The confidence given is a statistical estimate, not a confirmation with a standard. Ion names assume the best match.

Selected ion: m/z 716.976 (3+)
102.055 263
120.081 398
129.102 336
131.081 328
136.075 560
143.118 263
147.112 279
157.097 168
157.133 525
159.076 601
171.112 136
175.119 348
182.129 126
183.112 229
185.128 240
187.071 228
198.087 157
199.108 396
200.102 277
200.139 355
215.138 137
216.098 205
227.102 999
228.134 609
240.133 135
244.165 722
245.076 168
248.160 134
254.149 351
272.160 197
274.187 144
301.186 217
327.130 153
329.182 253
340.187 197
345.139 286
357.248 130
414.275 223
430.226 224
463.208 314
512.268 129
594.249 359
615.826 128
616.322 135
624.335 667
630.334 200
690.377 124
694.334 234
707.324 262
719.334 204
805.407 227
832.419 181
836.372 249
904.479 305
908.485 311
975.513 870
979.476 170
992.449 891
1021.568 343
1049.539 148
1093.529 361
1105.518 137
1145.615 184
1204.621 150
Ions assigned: 175.119 (y1 +R); 463.208 (y3 +C[Carbamidomethyl]Q); 594.249 (y4 +M); 707.324 (y5 +L); 836.372 (y6 +E); 327.130 (b2 +YY); 102.055 (E immonium); 136.075 (Y immonium)
Best hit: YYGGNQC[Carbamidomethyl]IDEIELMC[Carbamidomethyl]QR
How sure: 90%
Elemental formula: C89H137N25O31S3
Explained intensity: 13%
Bonds covered: 6 of 16
Protein match: glycine hydroxymethyltransferase (TRIADDRAFT_53932, B3RMF1)
Location: 95-111
Residues whose order the peaks leave open: G3-I11, C15-Q16
Further peaks fit a co-eluting peptide: SAEGIAVDEFGLPK/2 at m/z 716.87, with 147.112 (y1); 159.076 (b2); 244.165 (y2); 345.139 (b4); 357.248 (y3); 690.377 (y6); 805.407 (y7); 904.479 (y8); 975.513 (y9); 1145.615 (y11)

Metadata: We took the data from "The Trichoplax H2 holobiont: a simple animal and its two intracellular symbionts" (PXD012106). Species sampled: Trichoplax sp. H2. Sample conditions: material: whole animals. The proteins underwent trypsin digestion. MS instrument: Q Exactive | fragmentation: HCD.